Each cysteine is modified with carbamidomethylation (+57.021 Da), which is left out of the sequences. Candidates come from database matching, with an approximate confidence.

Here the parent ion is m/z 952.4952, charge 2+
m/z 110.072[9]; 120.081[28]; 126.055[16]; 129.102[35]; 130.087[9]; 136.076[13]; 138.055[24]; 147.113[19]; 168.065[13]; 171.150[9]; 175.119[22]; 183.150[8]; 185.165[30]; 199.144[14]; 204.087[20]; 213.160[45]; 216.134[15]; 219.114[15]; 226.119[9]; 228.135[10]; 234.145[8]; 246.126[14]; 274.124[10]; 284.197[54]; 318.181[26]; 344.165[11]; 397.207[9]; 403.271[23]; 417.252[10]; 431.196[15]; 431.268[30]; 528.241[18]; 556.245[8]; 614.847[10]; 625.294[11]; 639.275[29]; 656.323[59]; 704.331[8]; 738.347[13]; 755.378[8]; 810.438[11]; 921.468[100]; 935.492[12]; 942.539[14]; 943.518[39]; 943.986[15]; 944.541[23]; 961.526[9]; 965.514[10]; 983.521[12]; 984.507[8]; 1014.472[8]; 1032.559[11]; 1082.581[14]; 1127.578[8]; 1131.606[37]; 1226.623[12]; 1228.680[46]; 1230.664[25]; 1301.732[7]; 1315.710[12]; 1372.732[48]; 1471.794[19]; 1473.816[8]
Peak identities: y1-H2O 129.102, y1-NH3 130.087, immonium Y 136.076, y1 147.113, b2 226.119, b5-NH3 556.245, y6 656.323, b7-H2O 755.378, y9 921.468, parent-NH3 2+ 943.986, b9-H2O 965.514, b9 983.521, y11 1131.606, y12 1230.664
Likeliest peptide: QPSPYTVPIPPAPPEDAK
Match confidence: high
Modified residues: none
Formula: C88H134N20O27
Theoretical neutral mass: 1902.9727 Da
Error: +1.6 ppm
Cleavages seen: 6 of 17
Measured neutral mass: 1902.976 Da

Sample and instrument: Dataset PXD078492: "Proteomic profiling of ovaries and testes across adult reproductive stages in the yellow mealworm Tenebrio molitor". Biological source: Tenebrio molitor. Experimental condition: material: ovary; time: 1 days post-eclosion. Peptides were produced with trypsin as the protease. Measured on Q Exactive HF (HCD).